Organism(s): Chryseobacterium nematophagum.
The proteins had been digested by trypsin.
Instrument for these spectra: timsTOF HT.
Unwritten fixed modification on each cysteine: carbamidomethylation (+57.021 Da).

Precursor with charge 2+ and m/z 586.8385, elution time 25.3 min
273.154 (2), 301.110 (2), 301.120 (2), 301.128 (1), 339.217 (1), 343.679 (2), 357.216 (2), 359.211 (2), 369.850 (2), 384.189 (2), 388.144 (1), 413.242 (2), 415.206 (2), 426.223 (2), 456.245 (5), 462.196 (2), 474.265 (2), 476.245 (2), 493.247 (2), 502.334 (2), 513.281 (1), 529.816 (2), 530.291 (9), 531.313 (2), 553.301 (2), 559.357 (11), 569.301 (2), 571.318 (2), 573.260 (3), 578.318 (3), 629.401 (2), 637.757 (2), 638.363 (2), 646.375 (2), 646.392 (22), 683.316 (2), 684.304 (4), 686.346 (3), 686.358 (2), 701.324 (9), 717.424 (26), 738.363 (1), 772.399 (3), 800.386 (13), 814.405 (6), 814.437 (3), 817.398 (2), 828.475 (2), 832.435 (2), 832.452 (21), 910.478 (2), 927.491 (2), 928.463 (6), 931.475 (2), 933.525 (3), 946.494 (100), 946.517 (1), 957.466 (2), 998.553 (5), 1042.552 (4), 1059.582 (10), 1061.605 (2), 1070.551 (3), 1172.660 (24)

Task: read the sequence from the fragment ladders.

Precursor (2+) at m/z 586.8385: neutral mass 1171.662 Da.

y ladder (C-terminus first), start = water + proton (19.018):
y 502.334: +483.316 = an unread stretch
y 559.357: +57.023 = G
y 646.392: +87.035 = S
y 717.424: +71.032 = A
y 832.452: +115.028 = D
y 946.494: +114.042 = N
y 1059.582: +113.088 = L/I
From the last y ion up to MH+: 113.09 = L/I

The b ions, taken from the N-terminus, build up from a proton (1.007):
b 456.245: +455.238 = an unread stretch
b 927.491: +471.246 = an unread stretch
Difference between MH+ less water and the last b ion: 227.17 = tentatively K + V, order unknown

Joining the ladders at b 927.491 and y 502.334: 256.15 = tentatively K + Q, order unknown

Partial sequence: LLNDASG(256.15 Da)(227.17 Da). Mass does not tell L from I, so L stands for either.

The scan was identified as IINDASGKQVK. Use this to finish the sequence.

256.15 Da is KQ, whose residues add up to 256.154.
227.17 Da is VK, whose residues add up to 227.163.
Its calculated mass is 1171.656 Da, and the precursor gives 1171.662.

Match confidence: very strong
Assigned peaks: 273.154: int. SGK; 357.216: y3-17; 359.211: y7(2+); 388.144: int. NDAS; 456.245: b4; 502.334: y4; 530.291: y10(2+); 559.357: y5; 578.318: p-17(2+); 646.392: y6; 717.424: y7; 814.437: y8-18; 832.452: y8; 910.478: b9-17; 927.491: b9; 946.494: y9; 1042.552: y10-17; 1059.582: y10; 1172.660: p